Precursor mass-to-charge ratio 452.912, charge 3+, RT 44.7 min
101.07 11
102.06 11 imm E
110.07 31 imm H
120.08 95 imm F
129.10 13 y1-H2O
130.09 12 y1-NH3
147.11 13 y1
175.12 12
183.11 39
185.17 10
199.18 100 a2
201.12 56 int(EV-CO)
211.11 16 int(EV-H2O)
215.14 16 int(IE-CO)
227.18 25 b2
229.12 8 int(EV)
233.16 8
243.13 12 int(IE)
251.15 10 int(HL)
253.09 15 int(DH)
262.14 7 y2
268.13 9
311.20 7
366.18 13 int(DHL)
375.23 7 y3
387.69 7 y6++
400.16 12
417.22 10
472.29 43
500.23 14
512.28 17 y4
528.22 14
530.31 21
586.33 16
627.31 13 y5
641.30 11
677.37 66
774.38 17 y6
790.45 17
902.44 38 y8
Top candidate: LIEVGAFDHLDK
P(correct): 99%
Bond coverage: 8 of 11 | Protein: Family 1 extracellular solute-binding protein (TPE_2451, S5ZWW4) | Order not fixed by the main ion series: E3-V4, G5-A6

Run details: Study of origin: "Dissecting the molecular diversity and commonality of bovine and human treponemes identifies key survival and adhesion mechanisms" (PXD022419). Recorded for this sample: organism: Treponema pedis; material: cell pellet. Enzymatic digestion was performed using trypsin. Instrument for these spectra: Q Exactive.